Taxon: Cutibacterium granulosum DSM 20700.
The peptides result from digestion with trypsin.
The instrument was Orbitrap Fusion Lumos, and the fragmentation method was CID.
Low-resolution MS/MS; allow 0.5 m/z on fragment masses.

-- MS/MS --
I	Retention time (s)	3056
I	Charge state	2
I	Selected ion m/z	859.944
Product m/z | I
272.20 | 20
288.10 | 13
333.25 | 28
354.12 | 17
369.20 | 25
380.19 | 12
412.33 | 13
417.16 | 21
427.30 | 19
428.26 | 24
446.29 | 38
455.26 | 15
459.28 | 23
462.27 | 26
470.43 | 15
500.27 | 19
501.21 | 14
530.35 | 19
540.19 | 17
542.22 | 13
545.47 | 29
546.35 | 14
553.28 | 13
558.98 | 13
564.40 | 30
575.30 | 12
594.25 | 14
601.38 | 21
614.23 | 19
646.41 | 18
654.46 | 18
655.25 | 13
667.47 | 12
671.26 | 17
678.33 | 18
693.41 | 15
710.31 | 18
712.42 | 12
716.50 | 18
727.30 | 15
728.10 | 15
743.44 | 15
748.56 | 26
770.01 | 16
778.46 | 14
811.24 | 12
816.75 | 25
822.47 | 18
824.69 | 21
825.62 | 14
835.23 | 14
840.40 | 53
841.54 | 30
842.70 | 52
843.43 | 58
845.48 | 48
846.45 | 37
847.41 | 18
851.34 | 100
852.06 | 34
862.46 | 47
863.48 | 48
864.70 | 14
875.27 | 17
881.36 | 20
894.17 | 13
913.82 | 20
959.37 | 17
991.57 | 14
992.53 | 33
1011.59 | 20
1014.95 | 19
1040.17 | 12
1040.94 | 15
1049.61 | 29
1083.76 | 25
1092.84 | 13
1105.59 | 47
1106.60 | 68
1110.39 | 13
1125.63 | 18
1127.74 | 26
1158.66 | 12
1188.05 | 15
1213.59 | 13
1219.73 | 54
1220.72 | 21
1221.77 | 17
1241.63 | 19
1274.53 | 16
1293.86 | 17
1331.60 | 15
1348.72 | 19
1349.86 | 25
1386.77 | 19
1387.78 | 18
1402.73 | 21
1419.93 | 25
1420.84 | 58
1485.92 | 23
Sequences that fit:
#1 WIAENGGEPGYVIVSK [99%]
Calculated monoisotopic mass: 1717.8675 Da
Intensity explained: 31%
From protein: Chaperonin GroEL (groEL, A0A9X5R4R2)
Protein positions: 452-467
Order taken from the database: W1-I2, P9-G10, S15-K16
Ion assignments: a2 = 272.20, y3 = 333.25, y4 = 446.29, b4 = 500.27, y5 = 545.47, b5 = 614.23, b6-NH3 = 654.46, b6 = 671.26, b7-H2O or y14++ = 710.31, b8-NH3 = 840.40, b8-NH3 iso1 = 841.54, p-H2O++ = 851.34, y8 = 862.46, y9 = 991.57, b10 = 1011.59, y11 = 1105.59, y12 = 1219.73, y12 iso1 = 1220.72, y13 = 1348.72, b13 = 1386.77, b13 iso1 = 1387.78, y14-NH3 = 1402.73, y14 = 1419.93, b14 = 1485.92